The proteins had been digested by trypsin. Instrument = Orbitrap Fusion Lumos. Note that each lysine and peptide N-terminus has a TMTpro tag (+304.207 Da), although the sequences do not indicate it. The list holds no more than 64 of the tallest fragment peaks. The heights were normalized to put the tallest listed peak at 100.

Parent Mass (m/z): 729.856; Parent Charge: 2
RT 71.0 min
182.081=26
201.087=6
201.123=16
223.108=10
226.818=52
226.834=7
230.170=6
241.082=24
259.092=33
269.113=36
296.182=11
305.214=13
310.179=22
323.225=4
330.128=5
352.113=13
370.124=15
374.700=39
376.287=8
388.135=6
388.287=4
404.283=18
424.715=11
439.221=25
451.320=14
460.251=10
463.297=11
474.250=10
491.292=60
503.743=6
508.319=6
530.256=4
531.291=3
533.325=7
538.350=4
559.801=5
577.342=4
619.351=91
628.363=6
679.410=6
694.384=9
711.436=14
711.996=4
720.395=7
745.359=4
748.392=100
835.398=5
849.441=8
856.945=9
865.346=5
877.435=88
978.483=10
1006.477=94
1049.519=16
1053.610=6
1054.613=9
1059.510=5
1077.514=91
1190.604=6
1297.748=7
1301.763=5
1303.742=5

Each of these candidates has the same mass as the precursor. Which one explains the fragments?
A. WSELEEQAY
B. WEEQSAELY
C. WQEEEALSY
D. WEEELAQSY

C, which is WQEEEALSY. The matched b and y ions number 2 for A, 3 for B, 9 for C and 4 for D.

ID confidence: 99%
Annotation:
748.39 → b3
1006.48 → b5
1077.51 → b6
619.35 → b2
877.44 → b4
491.29 → b1
269.11 → y2
259.09 → internal EE
182.08 → y1
241.08 → internal EE-H2O
201.12 → internal LS
1049.52 → a6
370.12 → internal EEE-H2O
305.21 → whole tag
463.30 → a1
978.48 → a5
849.44 → a4
720.40 → a3
201.09 → internal EA
1190.60 → b7
388.14 → internal EEE
1059.51 → b6-H2O
330.13 → internal EEA